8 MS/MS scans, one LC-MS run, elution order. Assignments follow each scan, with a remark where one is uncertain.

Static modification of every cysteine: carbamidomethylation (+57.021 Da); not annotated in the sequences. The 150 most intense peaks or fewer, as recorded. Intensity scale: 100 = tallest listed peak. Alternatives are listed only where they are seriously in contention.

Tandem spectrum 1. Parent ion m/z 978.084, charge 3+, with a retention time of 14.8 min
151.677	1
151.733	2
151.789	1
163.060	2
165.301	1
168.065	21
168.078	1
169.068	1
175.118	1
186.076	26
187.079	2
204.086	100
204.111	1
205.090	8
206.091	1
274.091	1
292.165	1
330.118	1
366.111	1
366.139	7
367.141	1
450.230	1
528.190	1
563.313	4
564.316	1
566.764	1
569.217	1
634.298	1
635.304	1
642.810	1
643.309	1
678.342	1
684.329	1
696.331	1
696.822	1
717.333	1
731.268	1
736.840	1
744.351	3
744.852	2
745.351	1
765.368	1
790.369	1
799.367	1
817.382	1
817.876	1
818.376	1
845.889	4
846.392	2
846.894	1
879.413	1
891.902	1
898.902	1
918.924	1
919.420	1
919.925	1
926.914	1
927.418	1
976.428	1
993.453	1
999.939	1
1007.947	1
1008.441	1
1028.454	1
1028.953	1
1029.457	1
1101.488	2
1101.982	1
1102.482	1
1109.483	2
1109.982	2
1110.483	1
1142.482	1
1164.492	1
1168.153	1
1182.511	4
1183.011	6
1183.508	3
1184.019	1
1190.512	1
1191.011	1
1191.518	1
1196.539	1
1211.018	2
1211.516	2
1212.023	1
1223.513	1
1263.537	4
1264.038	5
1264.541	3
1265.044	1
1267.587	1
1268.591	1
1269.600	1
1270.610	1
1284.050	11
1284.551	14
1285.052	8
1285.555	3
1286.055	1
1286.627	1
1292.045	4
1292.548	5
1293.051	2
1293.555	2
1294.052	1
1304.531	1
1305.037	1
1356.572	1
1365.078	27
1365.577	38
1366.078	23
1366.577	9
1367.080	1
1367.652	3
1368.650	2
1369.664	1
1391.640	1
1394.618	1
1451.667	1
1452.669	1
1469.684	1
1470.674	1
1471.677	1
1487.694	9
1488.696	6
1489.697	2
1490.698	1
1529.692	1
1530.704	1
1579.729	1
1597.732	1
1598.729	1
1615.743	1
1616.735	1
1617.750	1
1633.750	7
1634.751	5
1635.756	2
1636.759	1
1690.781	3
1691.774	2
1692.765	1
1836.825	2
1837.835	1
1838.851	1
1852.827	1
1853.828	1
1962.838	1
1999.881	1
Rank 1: YKN(+1647.61)NSDISSTR
Assignment confidence: high
Runners-up: none
Matched intensity: 49%; Backbone bonds with an ion: 2 of 10; Residues the ladder does not order: Y1-D6, S8-R11
Annotation:
HexNAc-2H2O oxonium	168.07
HexNAc-2H2O oxonium iso1	169.07
HexNAc-H2O oxonium	186.08
HexNAc-H2O oxonium iso1	187.08
HexNAc oxonium	204.09
HexNAc oxonium iso1	205.09
HexNAc oxonium iso2	206.09
HexHexNAc oxonium	366.14
HexHexNAc oxonium iso1	367.14
y4	450.23
y5	563.31
y5 iso1	564.32
Y1++	744.35
Y1++ iso1	744.85
Y1++ iso2	745.35
Y2++	845.89
Y2++ iso1	846.39
Y2++ iso2	846.89
Y2+Fuc++	918.92
Y2+Fuc++ iso1	919.42
Y2+Fuc++ iso2	919.93
Y3++	926.91
Y3++ iso1	927.42
Y1	1487.69
Y1 iso1	1488.70
Y1 iso2	1489.70
Y1 iso3	1490.70
Y1+Fuc	1633.75
Y1+Fuc iso1	1634.75
Y1+Fuc iso2	1635.76
Y1+Fuc iso3	1636.76
Y2	1690.78
Y2 iso1	1691.77
Y2 iso2	1692.77
Y2+Fuc	1836.83
Y2+Fuc iso1	1837.84
Y2+Fuc iso2	1838.85

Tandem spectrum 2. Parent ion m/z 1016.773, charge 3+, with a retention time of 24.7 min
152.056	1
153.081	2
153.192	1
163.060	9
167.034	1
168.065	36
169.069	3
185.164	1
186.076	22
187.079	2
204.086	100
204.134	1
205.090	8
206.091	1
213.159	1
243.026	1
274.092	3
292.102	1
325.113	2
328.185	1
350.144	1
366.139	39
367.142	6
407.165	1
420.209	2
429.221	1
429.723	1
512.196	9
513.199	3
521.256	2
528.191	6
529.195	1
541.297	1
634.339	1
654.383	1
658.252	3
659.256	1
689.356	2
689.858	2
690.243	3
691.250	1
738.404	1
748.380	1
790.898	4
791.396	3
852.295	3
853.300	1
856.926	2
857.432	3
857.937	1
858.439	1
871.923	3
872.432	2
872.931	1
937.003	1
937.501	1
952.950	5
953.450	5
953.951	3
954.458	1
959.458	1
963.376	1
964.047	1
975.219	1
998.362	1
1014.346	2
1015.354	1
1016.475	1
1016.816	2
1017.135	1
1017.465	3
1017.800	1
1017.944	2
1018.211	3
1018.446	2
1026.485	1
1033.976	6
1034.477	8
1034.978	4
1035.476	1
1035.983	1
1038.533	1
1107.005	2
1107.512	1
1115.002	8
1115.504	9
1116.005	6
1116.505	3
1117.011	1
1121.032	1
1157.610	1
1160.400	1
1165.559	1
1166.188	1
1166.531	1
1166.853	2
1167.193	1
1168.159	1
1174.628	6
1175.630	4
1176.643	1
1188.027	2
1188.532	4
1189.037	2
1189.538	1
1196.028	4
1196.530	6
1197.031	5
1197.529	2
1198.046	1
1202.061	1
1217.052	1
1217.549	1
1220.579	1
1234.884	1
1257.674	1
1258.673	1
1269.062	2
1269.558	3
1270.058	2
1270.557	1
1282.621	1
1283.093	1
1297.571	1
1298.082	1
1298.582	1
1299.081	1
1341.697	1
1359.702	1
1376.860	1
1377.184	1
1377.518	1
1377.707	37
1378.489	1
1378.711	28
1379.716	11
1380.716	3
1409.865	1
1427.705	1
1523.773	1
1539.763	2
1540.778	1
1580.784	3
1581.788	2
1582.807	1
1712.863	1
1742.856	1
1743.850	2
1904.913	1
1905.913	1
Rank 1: IVDVNLTSEGK carrying about 1874 Da of N-glycan of unsettled composition
Assignment confidence: high
Runners-up: none
Annotation:
HexNAc-2H2O oxonium	168.07
HexNAc-2H2O oxonium iso1	169.07
a2	185.16
HexNAc-H2O oxonium	186.08
HexNAc-H2O oxonium iso1	187.08
HexNAc oxonium	204.09
HexNAc oxonium iso1	205.09
HexNAc oxonium iso2	206.09
b3	328.19
HexHexNAc oxonium	366.14
HexHexNAc oxonium iso1	367.14
y4	420.21
HexHexNAcFuc oxonium	512.20
HexHexNAcFuc oxonium iso1	513.20
y5	521.26
Hex2HexNAc oxonium	528.19
Hex2HexNAc oxonium iso1	529.20
Y1++	689.36
Y1++ iso1	689.86
Y2++	790.90
Y2++ iso1	791.40
Y3++	871.92
Y3++ iso1	872.43
Y3++ iso2	872.93
Y4++	952.95
Y4++ iso1	953.45
Y4++ iso2	953.95
Y4++ iso3	954.46
Y5++	1033.98
Y5++ iso1	1034.48
Y5++ iso2	1034.98
Y5++ iso3	1035.48
Y0	1174.63
Y0 iso1	1175.63
Y0 iso2	1176.64
Y1	1377.71
Y1 iso1	1378.71
Y1 iso2	1379.72
Y1 iso3	1380.72
Y2	1580.78
Y2 iso1	1581.79
Y4	1904.91
Y4 iso1	1905.91

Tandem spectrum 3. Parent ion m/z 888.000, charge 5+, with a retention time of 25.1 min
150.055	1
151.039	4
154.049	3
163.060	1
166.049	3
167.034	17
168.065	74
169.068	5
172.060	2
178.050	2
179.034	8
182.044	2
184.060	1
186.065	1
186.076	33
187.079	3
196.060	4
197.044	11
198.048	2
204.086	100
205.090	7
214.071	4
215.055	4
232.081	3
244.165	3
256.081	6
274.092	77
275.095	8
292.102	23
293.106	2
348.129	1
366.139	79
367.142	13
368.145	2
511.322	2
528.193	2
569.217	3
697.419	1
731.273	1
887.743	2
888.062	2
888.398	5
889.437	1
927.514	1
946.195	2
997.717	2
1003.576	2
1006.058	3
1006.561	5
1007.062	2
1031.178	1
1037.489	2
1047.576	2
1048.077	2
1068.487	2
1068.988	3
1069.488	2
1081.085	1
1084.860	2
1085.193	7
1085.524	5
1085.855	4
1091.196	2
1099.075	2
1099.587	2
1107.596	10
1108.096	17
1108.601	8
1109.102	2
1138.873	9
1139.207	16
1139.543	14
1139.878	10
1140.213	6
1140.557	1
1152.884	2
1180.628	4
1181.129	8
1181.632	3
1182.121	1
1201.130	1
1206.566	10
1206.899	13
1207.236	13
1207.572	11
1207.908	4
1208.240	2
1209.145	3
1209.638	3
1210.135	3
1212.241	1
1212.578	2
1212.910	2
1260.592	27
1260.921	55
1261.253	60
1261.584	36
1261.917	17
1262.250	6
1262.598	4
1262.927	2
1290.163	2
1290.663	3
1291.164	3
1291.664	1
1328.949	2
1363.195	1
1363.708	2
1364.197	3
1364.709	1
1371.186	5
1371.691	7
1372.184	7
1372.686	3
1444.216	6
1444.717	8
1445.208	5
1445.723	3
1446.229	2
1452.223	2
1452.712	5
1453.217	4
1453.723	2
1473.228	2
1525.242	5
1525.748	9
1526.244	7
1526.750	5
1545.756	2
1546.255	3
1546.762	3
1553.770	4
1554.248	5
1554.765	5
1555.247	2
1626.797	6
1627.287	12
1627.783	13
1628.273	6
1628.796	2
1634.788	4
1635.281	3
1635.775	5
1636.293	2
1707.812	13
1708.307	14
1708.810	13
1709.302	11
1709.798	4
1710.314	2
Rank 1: KLHINHNN(+2424.87)LTESVGPLPK
Assignment confidence: high
Runners-up: none
Matched intensity: 45%; Backbone bonds with an ion: 4 of 17; Residues the ladder does not order: K1-L9, T10-E11, S12-V13, G14-L16, P17-K18
Annotation:
HexNAc-2H2O oxonium	168.07
HexNAc-2H2O oxonium iso1	169.07
HexNAc-H2O oxonium	186.08
HexNAc-H2O oxonium iso1	187.08
HexNAc oxonium	204.09
HexNAc oxonium iso1	205.09
y2	244.17
NeuAc-H2O oxonium	274.09
NeuAc-H2O oxonium iso1	275.10
NeuAc oxonium	292.10
NeuAc oxonium iso1	293.11
HexHexNAc oxonium	366.14
HexHexNAc oxonium iso1	367.14
HexHexNAc oxonium iso2	368.15
y5	511.32
Hex2HexNAc oxonium	528.19
y7	697.42
y9	927.51
Y0++	1006.06
Y0++ iso1	1006.56
Y0++ iso2	1007.06
Y1++	1107.60
Y1++ iso1	1108.10
Y1++ iso2	1108.60
Y1++ iso3	1109.10
Y1+Fuc++	1180.63
Y1+Fuc++ iso1	1181.13
Y1+Fuc++ iso2	1181.63
Y2++	1209.15
Y2++ iso1	1209.64
Y2++ iso2	1210.14
Y3++	1290.16
Y3++ iso1	1290.66
Y3++ iso2	1291.16
Y3++ iso3	1291.66
Y4++	1371.19
Y4++ iso1	1371.69
Y4++ iso2	1372.18
Y4++ iso3	1372.69
Y5++	1452.22

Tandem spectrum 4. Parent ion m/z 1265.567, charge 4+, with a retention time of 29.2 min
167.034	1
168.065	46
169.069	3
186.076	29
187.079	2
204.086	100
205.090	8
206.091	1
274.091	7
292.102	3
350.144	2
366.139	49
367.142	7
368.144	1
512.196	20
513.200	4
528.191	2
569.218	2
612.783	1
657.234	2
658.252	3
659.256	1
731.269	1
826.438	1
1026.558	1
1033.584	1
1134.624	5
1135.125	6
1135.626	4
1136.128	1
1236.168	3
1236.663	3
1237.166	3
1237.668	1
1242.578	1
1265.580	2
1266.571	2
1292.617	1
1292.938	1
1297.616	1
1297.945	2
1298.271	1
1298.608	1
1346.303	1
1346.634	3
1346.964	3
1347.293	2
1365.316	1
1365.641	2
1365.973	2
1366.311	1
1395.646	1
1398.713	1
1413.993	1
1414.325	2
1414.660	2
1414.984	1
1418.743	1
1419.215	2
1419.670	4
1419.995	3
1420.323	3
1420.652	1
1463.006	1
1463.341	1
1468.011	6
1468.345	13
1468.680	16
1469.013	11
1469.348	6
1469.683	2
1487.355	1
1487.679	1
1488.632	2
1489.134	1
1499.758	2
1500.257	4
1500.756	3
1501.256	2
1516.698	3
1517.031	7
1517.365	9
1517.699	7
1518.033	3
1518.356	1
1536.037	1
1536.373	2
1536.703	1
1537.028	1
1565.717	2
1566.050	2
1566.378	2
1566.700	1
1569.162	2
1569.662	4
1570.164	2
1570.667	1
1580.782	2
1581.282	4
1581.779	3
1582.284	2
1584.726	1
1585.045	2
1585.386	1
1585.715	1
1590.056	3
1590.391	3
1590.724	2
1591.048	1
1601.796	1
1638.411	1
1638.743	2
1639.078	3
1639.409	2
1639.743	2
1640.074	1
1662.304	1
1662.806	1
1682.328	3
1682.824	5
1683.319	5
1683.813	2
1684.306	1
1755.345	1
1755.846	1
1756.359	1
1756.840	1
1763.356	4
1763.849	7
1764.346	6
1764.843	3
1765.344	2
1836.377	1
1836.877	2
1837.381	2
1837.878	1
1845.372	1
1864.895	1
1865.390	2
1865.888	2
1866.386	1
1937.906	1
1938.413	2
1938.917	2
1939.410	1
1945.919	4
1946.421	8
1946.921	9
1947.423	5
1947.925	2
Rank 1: none found

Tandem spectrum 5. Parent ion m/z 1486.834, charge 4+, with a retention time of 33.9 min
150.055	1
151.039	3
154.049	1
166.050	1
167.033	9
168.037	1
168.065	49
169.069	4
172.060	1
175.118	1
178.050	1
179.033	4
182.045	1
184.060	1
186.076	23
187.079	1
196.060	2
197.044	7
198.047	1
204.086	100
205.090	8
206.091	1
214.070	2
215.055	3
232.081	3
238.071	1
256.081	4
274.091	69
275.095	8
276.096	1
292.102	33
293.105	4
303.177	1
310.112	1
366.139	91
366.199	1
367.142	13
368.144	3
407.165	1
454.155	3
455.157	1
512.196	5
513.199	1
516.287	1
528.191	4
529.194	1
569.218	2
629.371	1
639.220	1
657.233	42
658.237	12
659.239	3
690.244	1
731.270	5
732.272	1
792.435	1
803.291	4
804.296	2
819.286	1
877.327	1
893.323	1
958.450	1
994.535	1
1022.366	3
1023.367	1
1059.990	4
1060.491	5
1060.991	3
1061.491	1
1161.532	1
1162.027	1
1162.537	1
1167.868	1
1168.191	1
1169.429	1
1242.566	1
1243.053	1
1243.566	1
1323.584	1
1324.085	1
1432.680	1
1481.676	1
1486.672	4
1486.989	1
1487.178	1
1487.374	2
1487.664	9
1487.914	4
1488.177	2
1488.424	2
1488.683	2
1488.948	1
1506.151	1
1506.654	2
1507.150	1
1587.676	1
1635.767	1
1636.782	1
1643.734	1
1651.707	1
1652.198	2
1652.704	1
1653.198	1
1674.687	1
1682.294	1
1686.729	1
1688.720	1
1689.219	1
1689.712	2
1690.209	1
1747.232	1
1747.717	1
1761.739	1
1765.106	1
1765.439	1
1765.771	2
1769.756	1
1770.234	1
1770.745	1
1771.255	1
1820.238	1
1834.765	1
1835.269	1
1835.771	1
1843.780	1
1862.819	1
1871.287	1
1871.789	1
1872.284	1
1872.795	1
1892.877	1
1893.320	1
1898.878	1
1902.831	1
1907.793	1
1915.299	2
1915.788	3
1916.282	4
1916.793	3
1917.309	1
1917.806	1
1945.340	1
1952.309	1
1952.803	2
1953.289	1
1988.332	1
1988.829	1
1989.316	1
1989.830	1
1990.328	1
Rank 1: unidentified

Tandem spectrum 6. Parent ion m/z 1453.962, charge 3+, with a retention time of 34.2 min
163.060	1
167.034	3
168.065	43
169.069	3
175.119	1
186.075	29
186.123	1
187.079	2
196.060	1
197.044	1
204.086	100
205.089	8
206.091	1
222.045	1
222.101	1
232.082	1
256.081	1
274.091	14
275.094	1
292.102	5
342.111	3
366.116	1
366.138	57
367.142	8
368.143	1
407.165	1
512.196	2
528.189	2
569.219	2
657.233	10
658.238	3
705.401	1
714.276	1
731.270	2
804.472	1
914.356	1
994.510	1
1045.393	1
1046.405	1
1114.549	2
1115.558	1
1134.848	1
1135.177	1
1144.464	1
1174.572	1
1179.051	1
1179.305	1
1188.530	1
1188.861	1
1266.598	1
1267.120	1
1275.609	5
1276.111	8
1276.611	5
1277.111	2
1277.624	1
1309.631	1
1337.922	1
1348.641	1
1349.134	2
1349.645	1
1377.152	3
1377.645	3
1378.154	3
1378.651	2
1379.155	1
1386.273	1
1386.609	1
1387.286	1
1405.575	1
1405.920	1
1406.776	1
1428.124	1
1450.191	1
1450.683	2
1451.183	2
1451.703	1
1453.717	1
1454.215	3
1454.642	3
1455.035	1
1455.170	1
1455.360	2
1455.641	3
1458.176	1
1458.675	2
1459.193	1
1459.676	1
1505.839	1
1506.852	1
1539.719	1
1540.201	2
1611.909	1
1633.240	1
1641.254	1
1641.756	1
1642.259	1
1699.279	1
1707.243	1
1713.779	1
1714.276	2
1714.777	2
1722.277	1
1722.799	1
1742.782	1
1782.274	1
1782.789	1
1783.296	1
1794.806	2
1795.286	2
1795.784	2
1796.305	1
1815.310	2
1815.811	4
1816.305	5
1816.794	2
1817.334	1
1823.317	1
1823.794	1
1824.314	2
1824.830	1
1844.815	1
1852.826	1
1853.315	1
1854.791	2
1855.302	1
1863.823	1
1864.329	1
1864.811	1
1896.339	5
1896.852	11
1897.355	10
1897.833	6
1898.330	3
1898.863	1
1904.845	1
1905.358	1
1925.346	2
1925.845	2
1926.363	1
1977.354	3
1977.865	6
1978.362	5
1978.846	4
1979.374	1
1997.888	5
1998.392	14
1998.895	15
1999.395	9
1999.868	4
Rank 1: no confident match

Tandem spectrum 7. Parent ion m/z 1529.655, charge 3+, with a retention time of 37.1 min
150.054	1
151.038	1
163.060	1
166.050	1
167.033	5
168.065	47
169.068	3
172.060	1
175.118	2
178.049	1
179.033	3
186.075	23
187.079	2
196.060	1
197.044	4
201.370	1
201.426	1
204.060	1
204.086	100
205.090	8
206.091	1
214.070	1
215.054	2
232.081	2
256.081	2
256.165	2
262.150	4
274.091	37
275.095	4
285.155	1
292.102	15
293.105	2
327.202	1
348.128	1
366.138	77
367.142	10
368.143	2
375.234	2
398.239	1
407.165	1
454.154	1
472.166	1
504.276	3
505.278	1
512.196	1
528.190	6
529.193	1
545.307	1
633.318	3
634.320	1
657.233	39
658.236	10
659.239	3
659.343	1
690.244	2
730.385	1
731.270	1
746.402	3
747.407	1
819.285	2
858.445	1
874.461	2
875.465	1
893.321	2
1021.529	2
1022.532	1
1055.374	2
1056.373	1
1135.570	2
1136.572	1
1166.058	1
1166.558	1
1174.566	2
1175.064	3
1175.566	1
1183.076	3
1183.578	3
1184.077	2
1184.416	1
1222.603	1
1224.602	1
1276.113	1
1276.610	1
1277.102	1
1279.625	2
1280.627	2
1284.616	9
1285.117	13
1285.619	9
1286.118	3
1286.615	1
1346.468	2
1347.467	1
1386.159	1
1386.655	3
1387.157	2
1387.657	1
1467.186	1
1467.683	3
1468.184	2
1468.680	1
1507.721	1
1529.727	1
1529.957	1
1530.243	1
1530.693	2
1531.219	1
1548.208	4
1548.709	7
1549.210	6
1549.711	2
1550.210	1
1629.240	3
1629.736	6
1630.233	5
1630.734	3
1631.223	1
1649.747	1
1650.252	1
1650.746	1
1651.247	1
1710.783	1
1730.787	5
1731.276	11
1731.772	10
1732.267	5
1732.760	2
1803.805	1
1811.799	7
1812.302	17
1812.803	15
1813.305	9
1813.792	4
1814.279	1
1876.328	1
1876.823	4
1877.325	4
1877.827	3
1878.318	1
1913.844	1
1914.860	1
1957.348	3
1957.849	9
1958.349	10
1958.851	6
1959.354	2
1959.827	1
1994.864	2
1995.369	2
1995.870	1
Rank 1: AALAAFNAQNN(+2221.79)GSNFQLEEISR
Assignment confidence: high
Runners-up: none
Matched intensity: 71%; Backbone bonds with an ion: 16 of 21; Residues the ladder does not order: A1-L3, N7-A8, Q9-N11
Annotation:
HexNAc-2H2O oxonium	168.07
HexNAc-2H2O oxonium iso1	169.07
y1	175.12
HexNAc-H2O oxonium	186.08
HexNAc-H2O oxonium iso1	187.08
HexNAc oxonium	204.09
HexNAc oxonium iso1	205.09
HexNAc oxonium iso2	206.09
b3	256.17
y2	262.15
NeuAc-H2O oxonium	274.09
NeuAc-H2O oxonium iso1	275.10
NeuAc oxonium	292.10
NeuAc oxonium iso1	293.11
b4	327.20
HexHexNAc oxonium	366.14
HexHexNAc oxonium iso1	367.14
HexHexNAc oxonium iso2	368.14
y3	375.23
b5	398.24
y4	504.28
y4 iso1	505.28
HexHexNAcFuc oxonium	512.20
Hex2HexNAc oxonium	528.19
Hex2HexNAc oxonium iso1	529.19
b6	545.31
y5	633.32
y5 iso1	634.32
HexHexNAcNeuAc oxonium	657.23
HexHexNAcNeuAc oxonium iso1	658.24
HexHexNAcNeuAc oxonium iso2	659.24
b8	730.39
y6	746.40
y6 iso1	747.41
y7	874.46
y7 iso1	875.47
y8	1021.53
y8 iso1	1022.53
y9	1135.57
y9 iso1	1136.57
Y0++	1183.08
Y0++ iso1	1183.58
Y0++ iso2	1184.08
y10	1222.60
y11	1279.63
y11 iso1	1280.63
Y1++	1284.62
Y1++ iso1	1285.12
Y1++ iso2	1285.62
Y1++ iso3	1286.12
Y2++	1386.16
Y2++ iso1	1386.66
Y2++ iso2	1387.16
Y2++ iso3	1387.66
Y3++	1467.19
Y3++ iso1	1467.68
Y3++ iso2	1468.18
Y3++ iso3	1468.68
Y4++	1548.21
Y4++ iso1	1548.71
Y4++ iso2	1549.21
Y4++ iso3	1549.71
Y5++	1629.24
Y5++ iso1	1629.74
Y5++ iso2	1630.23
Y5++ iso3	1630.73

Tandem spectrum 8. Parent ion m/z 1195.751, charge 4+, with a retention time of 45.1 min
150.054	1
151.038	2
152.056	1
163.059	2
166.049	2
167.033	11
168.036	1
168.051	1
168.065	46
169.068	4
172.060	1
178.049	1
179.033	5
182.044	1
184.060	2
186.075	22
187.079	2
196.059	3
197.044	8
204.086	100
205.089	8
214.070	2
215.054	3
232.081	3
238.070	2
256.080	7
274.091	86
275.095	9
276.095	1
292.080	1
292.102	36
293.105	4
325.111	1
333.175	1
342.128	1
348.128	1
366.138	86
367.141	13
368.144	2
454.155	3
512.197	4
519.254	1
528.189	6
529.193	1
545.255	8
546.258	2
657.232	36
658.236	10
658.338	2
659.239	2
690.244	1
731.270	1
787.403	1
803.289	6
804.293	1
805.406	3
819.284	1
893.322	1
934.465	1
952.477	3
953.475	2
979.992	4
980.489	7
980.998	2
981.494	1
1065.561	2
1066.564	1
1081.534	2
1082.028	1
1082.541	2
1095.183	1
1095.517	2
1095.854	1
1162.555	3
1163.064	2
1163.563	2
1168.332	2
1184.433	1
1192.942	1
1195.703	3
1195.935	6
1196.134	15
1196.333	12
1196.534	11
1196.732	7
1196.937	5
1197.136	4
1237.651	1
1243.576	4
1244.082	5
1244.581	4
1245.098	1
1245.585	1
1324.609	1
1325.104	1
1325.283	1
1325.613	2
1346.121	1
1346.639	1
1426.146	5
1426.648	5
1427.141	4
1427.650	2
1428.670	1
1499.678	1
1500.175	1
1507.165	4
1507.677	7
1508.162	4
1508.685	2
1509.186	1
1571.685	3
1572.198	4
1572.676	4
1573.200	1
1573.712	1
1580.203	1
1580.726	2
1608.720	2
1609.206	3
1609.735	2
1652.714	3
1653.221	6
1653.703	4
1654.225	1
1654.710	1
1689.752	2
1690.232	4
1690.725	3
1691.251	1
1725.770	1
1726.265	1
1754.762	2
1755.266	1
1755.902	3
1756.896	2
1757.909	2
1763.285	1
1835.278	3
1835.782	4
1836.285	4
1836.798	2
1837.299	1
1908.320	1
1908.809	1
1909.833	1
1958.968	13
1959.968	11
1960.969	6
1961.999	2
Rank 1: YLGNATAIFFLPDEGK carrying about 3024 Da of N-glycan of unsettled composition
Assignment confidence: high
Runners-up: none
Annotation:
HexNAc-2H2O oxonium	168.07
HexNAc-2H2O oxonium iso1	169.07
HexNAc-H2O oxonium	186.08
HexNAc-H2O oxonium iso1	187.08
HexNAc oxonium	204.09
HexNAc oxonium iso1	205.09
NeuAc-H2O oxonium	274.09
NeuAc-H2O oxonium iso1	275.10
NeuAc-H2O oxonium iso2	276.10
NeuAc oxonium	292.10
NeuAc oxonium iso1	293.11
int PDE	342.13
HexHexNAc oxonium	366.14
HexHexNAc oxonium iso1	367.14
HexHexNAc oxonium iso2	368.14
HexHexNAcFuc oxonium	512.20
Hex2HexNAc oxonium	528.19
Hex2HexNAc oxonium iso1	529.19
y5	545.26
y5 iso1	546.26
HexHexNAcNeuAc oxonium	657.23
HexHexNAcNeuAc oxonium iso1	658.24
y6	658.34
HexHexNAcNeuAc oxonium iso2	659.24
b8-NH3	787.40
y7	805.41
b9-NH3	934.47
y8	952.48
y8 iso1	953.48
Y1++	979.99
Y1++ iso1	980.49
Y1++ iso2	981.00
Y1++ iso3	981.49
y9	1065.56
y9 iso1	1066.56
b10-NH3	1081.53
b10-NH3 iso1	1082.54
Y3++	1162.56
Y3++ iso1	1163.06
Y3++ iso2	1163.56
y11	1237.65
Y4++	1243.58
Y4++ iso1	1244.08
Y4++ iso2	1244.58
Y0	1755.90
Y0 iso1	1756.90
Y0 iso2	1757.91
Y1	1958.97
Y1 iso1	1959.97
Y1 iso2	1960.97

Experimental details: The digesting enzyme was trypsin. Fragmentation was carried out by HCD.